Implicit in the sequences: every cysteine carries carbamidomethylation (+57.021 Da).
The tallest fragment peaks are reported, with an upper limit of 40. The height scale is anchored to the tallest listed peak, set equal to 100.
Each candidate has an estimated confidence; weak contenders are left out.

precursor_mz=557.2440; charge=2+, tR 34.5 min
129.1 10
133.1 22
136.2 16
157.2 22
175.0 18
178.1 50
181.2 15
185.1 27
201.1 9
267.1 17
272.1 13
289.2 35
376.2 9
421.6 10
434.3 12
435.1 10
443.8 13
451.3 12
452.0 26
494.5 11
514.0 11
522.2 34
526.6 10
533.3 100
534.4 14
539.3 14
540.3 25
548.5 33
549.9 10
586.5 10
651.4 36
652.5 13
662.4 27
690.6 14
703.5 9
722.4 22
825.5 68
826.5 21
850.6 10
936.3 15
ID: CQYEPFNR, secure
Calculated mass: 1112.4709 Da; Precursor mass error: +2.3 ppm; Matched intensity: 46%; Bond coverage: 4 of 7; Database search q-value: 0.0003; Residues whose order the peaks leave open: C1-Q2, P5-N7
Fragment assignments:
133.1: a1
136.2: imm Y
157.2: y1-H2O
175.0: y1
272.1: b2-NH3
289.2: y2 or b2
533.3: y4
534.4: y4 M+1
548.5: precursor-H2O^2
662.4: y5
825.5: y6
826.5: y6 M+1

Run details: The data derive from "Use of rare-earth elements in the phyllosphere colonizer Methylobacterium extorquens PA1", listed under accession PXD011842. The sample was sourced from Methylorubrum extorquens PA1. Recorded for this sample: strain: PA1; material: bacterial cells; setting: in planta (Arabidopsis thaliana phyllosphere). Digestion of the proteins employed trypsin. Instrument used: Orbitrap Fusion. Fragmentation used: HCD. The fragment scans are low resolution (about ±0.5 m/z).